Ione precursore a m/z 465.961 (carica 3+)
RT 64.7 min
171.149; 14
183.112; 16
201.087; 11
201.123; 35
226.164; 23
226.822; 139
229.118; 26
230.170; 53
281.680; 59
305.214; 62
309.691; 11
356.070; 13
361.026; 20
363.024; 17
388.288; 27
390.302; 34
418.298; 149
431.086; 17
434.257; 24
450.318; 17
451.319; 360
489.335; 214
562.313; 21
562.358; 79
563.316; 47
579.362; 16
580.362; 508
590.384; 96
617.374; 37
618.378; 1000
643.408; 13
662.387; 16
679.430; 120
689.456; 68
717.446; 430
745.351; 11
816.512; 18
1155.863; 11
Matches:
  (tmtpro)-LAEVVEK(tmtpro) 98%
Formula: C51[13C]14H112N10[15N]4O18
Calculated mass: 1394.8630 Da
Precursor neutral mass: 1394.861 Da
Explained peaks: 451.319 y1; 226.164 y1++; 580.362 y2; 679.430 y3; 418.298 b1; 489.335 b2; 618.378 b3; 717.446 b4; 816.512 b5; 281.680 y2-H2O++; 390.302 a1; 590.384 a3; 201.087 internal AE; 201.123 internal EV-CO; 229.118 internal EV; 305.214 tag ion

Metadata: Digestion enzyme: trypsin. The instrument was Orbitrap Fusion Lumos.